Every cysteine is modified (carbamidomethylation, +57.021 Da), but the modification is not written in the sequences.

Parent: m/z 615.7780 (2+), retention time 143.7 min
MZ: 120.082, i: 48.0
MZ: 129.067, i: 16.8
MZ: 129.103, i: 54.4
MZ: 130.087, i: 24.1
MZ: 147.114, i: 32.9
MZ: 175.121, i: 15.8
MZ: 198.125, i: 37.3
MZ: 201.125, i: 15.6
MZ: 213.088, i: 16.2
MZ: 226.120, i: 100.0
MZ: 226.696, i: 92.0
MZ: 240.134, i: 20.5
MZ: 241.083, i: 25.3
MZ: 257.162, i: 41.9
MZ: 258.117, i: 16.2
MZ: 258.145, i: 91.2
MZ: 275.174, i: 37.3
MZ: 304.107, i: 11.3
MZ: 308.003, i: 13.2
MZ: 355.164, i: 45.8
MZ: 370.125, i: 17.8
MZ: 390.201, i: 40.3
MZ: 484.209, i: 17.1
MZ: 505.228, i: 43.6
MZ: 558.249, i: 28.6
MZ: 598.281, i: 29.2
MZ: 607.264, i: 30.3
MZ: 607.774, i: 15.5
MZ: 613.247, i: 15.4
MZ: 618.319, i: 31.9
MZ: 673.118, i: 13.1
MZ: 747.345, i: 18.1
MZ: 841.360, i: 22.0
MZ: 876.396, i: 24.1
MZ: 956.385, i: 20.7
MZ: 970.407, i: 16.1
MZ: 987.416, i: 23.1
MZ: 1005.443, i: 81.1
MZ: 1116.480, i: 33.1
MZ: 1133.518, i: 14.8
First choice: PQEEELDDQK
Certainty: high, 99%
PTMs: none
Calculated mass: 1229.5412 Da
Explained intensity: 70%
Backbone bonds with an ion: 9 of 9
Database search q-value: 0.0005
Protein: X-ray repair cross-complementing protein 6 (XRCC6, P12956)
Organism: Homo sapiens
What each peak is: 129.103: y1-H2O+, 130.087: y1-NH3+, 147.114: y1+, 198.125: a2+, 226.120: b2+, 257.162: y2-H2O+, 258.145: y2-NH3+, 275.174: y2+, 355.164: b3+, 390.201: y3+, 484.209: b4+, 505.228: y4+, 558.249: y9-H2O++, 607.264: p-NH3++, 613.247: b5+, 618.319: y5+, 747.345: y6+, 841.360: b7+, 876.396: y7+, 956.385: b8+, 987.416: y8-H2O+, 1005.443: y8+, 1116.480: y9-NH3+, 1133.518: y9+

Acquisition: Derived from Homo sapiens. Recorded for this sample: strain: HEK293T; material: nuclear extract; extract: pull-down with biotinylated G4-containing core promoter DNA; treatment: vehicle (DMSO). Proteolytic enzyme: trypsin. How were the spectra acquired? On Orbitrap Exploris 480, using HCD.